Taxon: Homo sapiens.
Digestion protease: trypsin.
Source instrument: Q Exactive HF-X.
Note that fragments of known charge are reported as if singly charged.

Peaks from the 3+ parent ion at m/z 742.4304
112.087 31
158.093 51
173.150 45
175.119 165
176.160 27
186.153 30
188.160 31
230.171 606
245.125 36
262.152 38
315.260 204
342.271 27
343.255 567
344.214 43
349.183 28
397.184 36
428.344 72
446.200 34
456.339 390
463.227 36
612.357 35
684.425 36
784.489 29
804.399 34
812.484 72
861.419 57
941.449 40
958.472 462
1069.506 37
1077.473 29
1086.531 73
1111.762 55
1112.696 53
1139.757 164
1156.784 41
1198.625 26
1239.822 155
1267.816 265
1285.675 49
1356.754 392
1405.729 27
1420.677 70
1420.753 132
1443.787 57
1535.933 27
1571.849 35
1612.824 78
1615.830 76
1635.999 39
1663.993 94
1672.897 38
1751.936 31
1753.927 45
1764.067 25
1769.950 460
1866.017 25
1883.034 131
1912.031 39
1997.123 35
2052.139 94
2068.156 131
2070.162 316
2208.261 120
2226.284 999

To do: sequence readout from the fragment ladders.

The neutral mass is 2224.269 Da for the 3+ precursor at m/z 742.4304.

The y ladder begins at 19.018 (water plus a proton) and is read from the C-terminus:
y1 175.119: +156.101 = R
y2 262.152: +87.033 = S
y3 349.183: +87.031 = S
y4 463.227: +114.044 = N
y 804.399: +341.172 = a gap of unknown composition
y 861.419: +57.020 = G
y 958.472: +97.053 = P
y 1086.531: +128.059 = Q
y 1443.787: +357.256 = K(+229.16)
y 1571.849: +128.062 = Q
y 1672.897: +101.048 = T
y 1769.950: +97.053 = P
y 1883.034: +113.084 = L/I
MH+ minus the last y ion: 342.24 = L/I with the terminal +229.16

The b series is read from the N-terminus and starts from a proton (1.007):
b1 343.255: +342.248 = L/I with the terminal +229.16
b2 456.339: +113.084 = L/I
b 1139.757: +683.418 = a gap of unknown composition
b 1267.816: +128.059 = Q
b 1535.933: +268.117 = perhaps H + M (order unknown)
b 1663.993: +128.060 = Q

b 1535.933 plus y 804.399 differs from the neutral mass plus two protons by 114.05 = maybe N, or G + G
b 1663.993 plus y 463.227 differs from the neutral mass plus two protons by 99.06 = V

These singly charged ions give only part of the sequence: [TMT6plex]-LLPTQK[TMT6plex]QPG<114.05>QVNSSR. Any L could be I.

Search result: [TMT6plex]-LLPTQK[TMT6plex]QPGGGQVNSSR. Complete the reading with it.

114.05: GG, 114.043 by calculation
Its calculated mass is 2224.269 Da, and the precursor gives 2224.269.

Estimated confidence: almost certain, 99%
Fragment assignments: 175.119 y1 | 262.152 y2 | 349.183 y3 | 463.227 y4 | 804.399 y8 | 861.419 y9 | 958.472 y10 | 1086.531 y11 | 1443.787 y12 | 1571.849 y13 | 1672.897 y14 | 1769.950 y15 | 1883.034 y16 | 343.255 b1 | 456.339 b2 | 1139.757 b6 | 1267.816 b7 | 1535.933 b11 | 1663.993 b12 | 158.093 y1-NH3 | 245.125 y2-NH3 | 446.200 y4-NH3 | 941.449 y10-NH3 | 1069.506 y11-NH3 | 1751.936 y15-H2O | 1866.017 y16-NH3 | 315.260 a1 | 428.344 a2 | 1111.762 a6 | 1239.822 a7 | 1635.999 a12 | 397.184 PGGGQ internal | 684.425 PTQK[TMT6plex] internal | 812.484 PTQK[TMT6plex]Q internal | 112.087 imm R-NH3 | 230.171 intact tag